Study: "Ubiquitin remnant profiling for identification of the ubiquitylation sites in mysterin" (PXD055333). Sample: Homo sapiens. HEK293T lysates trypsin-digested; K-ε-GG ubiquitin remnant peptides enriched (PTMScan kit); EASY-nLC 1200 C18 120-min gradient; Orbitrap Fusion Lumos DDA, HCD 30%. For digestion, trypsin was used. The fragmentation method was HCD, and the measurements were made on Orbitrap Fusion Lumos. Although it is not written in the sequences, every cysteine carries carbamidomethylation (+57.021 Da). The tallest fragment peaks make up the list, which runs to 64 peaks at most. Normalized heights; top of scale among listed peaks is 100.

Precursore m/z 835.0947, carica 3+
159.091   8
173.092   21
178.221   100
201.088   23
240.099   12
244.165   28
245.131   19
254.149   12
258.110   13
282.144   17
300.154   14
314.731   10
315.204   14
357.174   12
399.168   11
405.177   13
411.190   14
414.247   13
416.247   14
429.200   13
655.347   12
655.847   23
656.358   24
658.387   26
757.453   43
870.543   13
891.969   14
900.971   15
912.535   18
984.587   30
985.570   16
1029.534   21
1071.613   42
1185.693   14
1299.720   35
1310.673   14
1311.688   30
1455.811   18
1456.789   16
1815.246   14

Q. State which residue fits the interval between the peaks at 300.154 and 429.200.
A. For a gap of 129.046, the match is glutamate (E), with residue mass 129.043.

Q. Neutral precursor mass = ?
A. 2502.262 Da, i.e. (m/z − 1.00728) × 3.

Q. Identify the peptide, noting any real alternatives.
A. EAVEQFESQGVDLSNIVK(gg)TAPK, probability 99%

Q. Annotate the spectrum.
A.
| m/z | ion |
|---|---|
| 244.165 | y2 |
| 315.204 | y3 |
| 416.247 | y4 |
| 658.387 | y5 |
| 757.453 | y6 |
| 870.543 | y7 |
| 984.587 | y8 |
| 1071.613 | y9 |
| 1299.720 | y11 |
| 1455.811 | y13 |
| 201.088 | b2 |
| 300.154 | b3 |
| 429.200 | b4 |
| 891.969 | y16-NH3 2+ |
| 1029.534 | y18-NH3 2+ |
| 282.144 | b3-H2O |
| 411.190 | b4-H2O |
| 173.092 | a2 |
| 357.174 | int(VEQ) |
| 405.177 | int(EQF) |

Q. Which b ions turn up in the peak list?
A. b2, b3 and b4.